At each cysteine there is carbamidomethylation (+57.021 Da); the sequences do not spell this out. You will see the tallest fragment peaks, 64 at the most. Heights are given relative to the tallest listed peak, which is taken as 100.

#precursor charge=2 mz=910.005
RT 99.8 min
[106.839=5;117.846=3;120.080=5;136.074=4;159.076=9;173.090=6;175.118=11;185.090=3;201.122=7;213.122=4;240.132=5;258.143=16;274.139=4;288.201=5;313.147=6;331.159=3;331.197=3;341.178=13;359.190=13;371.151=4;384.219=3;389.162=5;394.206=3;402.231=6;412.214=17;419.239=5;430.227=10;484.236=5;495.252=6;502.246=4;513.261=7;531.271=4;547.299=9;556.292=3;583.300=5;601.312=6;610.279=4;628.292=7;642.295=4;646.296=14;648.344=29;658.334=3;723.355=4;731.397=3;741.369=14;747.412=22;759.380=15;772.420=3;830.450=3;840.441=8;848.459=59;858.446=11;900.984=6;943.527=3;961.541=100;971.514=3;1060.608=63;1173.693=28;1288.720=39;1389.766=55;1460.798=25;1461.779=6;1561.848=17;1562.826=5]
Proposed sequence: TGVTATDLVLTVTQMLR
Conf.: 0.99
Close rivals: none
Formula: C78H139N21O26S | Calculated monoisotopic mass: 1817.9921 Da | Intensity explained: 86% | Bonds covered: 15 of 16 | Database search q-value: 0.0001 | Source protein: aconitate hydratase (AXG93_1409s1050, A0A176WHX0) | Location: 491-507 | Taxon: Marchantia polymorpha | Neutral mass: 1817.995 Da | Stretches of unproven order: T1-G2
Peak annotations: 159.08 b(2), 173.09 internal-TA, 175.12 y(1), 201.12 internal-VT, 240.13 b(3)-H2O, 258.14 b(3), 274.14 internal-TAT, 288.20 y(2), 331.20 a(4), 341.18 b(4)-H2O, 359.19 b(4), 389.16 internal-TATD, 402.23 a(5), 412.21 b(5)-H2O, 419.24 y(3), 430.23 b(5), 513.26 b(6)-H2O, 531.27 b(6), 547.30 y(4), 628.29 b(7)-H2O, 646.30 b(7), 648.34 y(5), 741.37 b(8)-H2O, 747.41 y(6), 759.38 b(8), 772.42 y(14)-H2O++, 830.45 y(7)-H2O, 840.44 b(9)-H2O, 848.46 y(7), 858.45 b(9), 900.98 precursor-H2O++, 943.53 y(8)-H2O, 961.54 y(8), 1060.61 y(9), 1173.69 y(10), 1288.72 y(11), 1389.77 y(12), 1460.80 y(13), 1561.85 y(14)

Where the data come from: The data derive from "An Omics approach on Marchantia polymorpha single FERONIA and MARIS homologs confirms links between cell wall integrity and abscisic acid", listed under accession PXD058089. The sample originates from Marchantia polymorpha. Conditions of this sample: run type: fraction series; material: thallus with rhizoids; pooled conditions: Tak-1, Tak-2, Mpfer-1, Mpmri-1; extract: strong cation exchange fractionation; fraction: SCX fraction 7. Digestion of the proteins employed trypsin. Instrument used: Q Exactive Plus. Fragmentation used: HCD.